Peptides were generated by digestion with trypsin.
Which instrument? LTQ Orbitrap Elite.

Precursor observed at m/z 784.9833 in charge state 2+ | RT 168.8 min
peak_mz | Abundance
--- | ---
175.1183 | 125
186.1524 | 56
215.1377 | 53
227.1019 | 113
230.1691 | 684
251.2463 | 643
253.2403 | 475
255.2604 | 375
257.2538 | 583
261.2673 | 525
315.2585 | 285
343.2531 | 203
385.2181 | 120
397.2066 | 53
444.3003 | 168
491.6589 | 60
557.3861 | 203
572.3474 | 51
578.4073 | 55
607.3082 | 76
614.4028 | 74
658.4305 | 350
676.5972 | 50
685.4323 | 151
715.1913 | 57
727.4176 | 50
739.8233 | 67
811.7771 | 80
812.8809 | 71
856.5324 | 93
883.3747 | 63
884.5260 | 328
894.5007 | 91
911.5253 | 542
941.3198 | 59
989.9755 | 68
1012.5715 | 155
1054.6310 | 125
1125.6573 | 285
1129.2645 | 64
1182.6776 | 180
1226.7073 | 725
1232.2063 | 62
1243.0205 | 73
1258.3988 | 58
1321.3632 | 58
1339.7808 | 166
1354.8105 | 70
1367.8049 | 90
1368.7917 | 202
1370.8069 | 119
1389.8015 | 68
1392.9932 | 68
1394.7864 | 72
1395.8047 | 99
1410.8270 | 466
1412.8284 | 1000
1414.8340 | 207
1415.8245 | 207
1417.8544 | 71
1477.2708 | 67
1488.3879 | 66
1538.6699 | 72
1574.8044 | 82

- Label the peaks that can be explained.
  y1+ (175.1183), tag ion (230.1691), a1+ (315.2585), b1+ (343.2531), y3-NH3+ (385.2181), int(PEIG) (397.2066), b2+ (444.3003), b3+ (557.3861), y5+ (572.3474), b4+ (658.4305), y6+ (685.4323), a6+ (856.5324), b6+ (884.5260), y8-NH3+ (894.5007), y8+ (911.5253), y9+ (1012.5715), b8+ (1054.6310), y10+ (1125.6573), y11+ (1226.7073)

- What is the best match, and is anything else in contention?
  {"[TMT6plex]-ITLTPEIGLNLR": 0.99}

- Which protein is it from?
  Major vault protein (MGAL_10B012467, A0A8B6H6N9), residues 163 to 174 (not unique: other genes encoding it, 1).

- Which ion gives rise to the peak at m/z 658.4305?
  Peak at m/z 658.4305, assigned b4+: the first 4 residues (ITLT), charge 1+.